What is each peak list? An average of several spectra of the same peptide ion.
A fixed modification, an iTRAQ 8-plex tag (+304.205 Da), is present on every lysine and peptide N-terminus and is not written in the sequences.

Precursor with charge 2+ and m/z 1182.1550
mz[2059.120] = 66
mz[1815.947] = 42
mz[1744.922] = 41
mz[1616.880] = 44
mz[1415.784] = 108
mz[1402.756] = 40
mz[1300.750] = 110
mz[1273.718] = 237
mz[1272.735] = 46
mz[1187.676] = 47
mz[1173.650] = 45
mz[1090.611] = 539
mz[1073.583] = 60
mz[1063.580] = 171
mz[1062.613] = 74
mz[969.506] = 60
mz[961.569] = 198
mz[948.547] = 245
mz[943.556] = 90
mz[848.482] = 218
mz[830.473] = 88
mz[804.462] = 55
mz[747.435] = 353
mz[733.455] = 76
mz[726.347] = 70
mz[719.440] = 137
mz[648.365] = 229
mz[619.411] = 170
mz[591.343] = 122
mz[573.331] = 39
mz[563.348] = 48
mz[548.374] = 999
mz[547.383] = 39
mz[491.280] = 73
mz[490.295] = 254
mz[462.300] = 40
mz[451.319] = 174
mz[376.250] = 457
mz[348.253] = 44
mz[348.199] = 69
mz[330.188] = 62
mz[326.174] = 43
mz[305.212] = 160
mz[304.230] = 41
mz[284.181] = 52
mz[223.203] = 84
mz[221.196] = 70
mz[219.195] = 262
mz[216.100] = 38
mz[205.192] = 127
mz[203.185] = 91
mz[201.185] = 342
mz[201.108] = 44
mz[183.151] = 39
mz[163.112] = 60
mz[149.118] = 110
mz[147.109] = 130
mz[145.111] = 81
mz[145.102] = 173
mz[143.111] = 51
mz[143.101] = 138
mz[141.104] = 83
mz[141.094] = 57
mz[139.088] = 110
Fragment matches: 451.319: y1, 548.374: y2, 619.411: y3, 733.455: y4, 948.547: y6, 1063.580: y7, 1273.718: y9, 1402.756: y10, 1616.880: y12, 376.250: b1, 490.295: b2, 591.343: b3, 648.365: b4, 747.435: b5, 848.482: b6, 961.569: b7, 1090.611: b8, 1300.750: b10, 1415.784: b11, 1744.922: b14, 1815.947: b15, 573.331: b3-H2O, 830.473: b6-H2O, 943.556: b7-H2O, 1073.583: b8-NH3, 348.253: a1, 462.300: a2, 563.348: a3, 719.440: a5, 1062.613: a8, 1173.650: precursor-NH3++, 216.100: int(NT), 326.174: int(PIN(+0.98)), 305.212: tag ion
ID: ANTGVTLEPIN(+0.98)SQNAPK, firm, 99%
Elemental formula: C88[13C]14H171N27[15N]2O34
Cleavages seen: 14 of 16
Order not fixed by the main ion series: P9-I10, S12-Q13

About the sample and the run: The sample derives from Escherichia coli. Precursor fragmentation: HCD.